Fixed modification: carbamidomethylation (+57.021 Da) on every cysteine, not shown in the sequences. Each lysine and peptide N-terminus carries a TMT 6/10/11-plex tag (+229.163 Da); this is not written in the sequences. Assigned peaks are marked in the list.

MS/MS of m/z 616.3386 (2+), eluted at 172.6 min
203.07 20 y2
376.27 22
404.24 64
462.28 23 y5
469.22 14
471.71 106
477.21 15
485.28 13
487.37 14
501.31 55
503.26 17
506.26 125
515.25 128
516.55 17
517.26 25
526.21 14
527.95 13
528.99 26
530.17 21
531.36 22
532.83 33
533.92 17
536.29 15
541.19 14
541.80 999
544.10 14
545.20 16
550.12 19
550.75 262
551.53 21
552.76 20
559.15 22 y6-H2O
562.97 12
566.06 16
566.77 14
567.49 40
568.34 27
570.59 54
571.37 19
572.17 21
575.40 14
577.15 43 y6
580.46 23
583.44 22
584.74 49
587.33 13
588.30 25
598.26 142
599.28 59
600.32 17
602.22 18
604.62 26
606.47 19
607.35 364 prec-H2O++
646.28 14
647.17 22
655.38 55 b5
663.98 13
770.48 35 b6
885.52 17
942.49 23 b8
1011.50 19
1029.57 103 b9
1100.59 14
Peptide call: VAAALDDGSAL, secure, 99%
Elemental formula: C50[13C]4H91N12[15N]O19
Share of listed intensity explained: 19%
Cleavages seen: 4 of 10
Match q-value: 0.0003
Cleavage: one end was not made by the enzyme
Residues the ladder does not order: V1-L5, D7-G8, A10-L11

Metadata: The sample material stems from Rattus norvegicus. Sample conditions: strain: Han Wistar (RjHan:WI); time: 12 weeks on diet; diet: CDAA and CSAA animals mixed in one TMT plex. The protein sample was treated with trypsin for digestion. Setup: Orbitrap Fusion Lumos, CID. Low-resolution MS/MS; allow 0.5 m/z on fragment masses.